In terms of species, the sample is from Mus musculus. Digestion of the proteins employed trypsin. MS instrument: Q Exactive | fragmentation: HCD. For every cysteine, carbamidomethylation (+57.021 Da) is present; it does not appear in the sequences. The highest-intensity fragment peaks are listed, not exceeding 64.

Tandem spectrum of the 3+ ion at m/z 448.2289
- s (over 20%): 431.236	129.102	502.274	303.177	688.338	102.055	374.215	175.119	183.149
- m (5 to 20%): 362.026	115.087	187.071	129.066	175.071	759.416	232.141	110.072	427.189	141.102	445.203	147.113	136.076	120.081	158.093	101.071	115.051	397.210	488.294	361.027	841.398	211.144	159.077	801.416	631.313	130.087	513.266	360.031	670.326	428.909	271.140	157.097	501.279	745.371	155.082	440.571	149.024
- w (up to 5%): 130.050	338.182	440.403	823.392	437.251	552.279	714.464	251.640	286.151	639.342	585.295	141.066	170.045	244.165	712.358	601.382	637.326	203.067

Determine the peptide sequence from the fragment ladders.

The precursor at m/z 448.2289, charge 3+, has a neutral mass of 1341.665 Da.

y series, C-terminal end first, starting from the mass of water plus a proton (19.018):
y1 175.119: +156.101 = R
y2 232.141: +57.022 = G
y3 303.177: +71.036 = A
y4 374.215: +71.038 = A
y5 431.236: +57.021 = G
y6 502.274: +71.038 = A
y7 631.313: +129.039 = E
y8 688.338: +57.025 = G
y9 801.416: +113.078 = L/I
Gap between the last y ion and the whole peptide (MH+): 541.26 = a stretch of undetermined residues

The b ions, taken from the N-terminus, build up from a proton (1.007):
b2 203.067: +202.060 = tentatively A + M, or D + S, order unknown
b? 445.203: +242.136 = tentatively E + L/I, or K + N, order unknown
b? 712.358: +267.155 = a stretch of undetermined residues
b? 841.398: +129.040 = E

Joining the ladders at b 445.203 and y 801.416: 97.06 = P

Partial sequence: <gap 202.060><gap 242.136>PLGEAGAAGR. Mass does not tell L from I, so L stands for either.

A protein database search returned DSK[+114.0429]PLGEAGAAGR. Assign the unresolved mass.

Gap 202.060 -> DS (202.059)
Gap 242.136 -> K[+114.0429] (242.138)
Peptide mass: 1341.664 Da (calculated).

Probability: 99%
Labelled peaks: 431.236 = y(5)+, 502.274 = y(6)+, 303.177 = y(3)+, 688.338 = y(8)+, 102.055 = immonium E, 374.215 = y(4)+, 175.119 = y(1)+, 183.149 = internal PL-CO, 187.071 = internal GE, 129.066 = internal AG, 175.071 = a(2)+, 232.141 = y(2)+, 427.189 = b(3)-H2O+, 445.203 = b(3)+, 158.093 = y(1)-NH3+, 101.071 = internal AG-CO, 397.210 = internal PLGE, 841.398 = b(7)+, 211.144 = internal PL, 159.077 = internal GE-CO, 801.416 = y(9)+, 631.313 = y(7)+, 670.326 = y(8)-H2O+, 271.140 = internal AGAA, 823.392 = b(7)-H2O+, 251.640 = y(6)++, 286.151 = y(3)-NH3+, 712.358 = b(6)+, 637.326 = b(5)-H2O+, 203.067 = b(2)+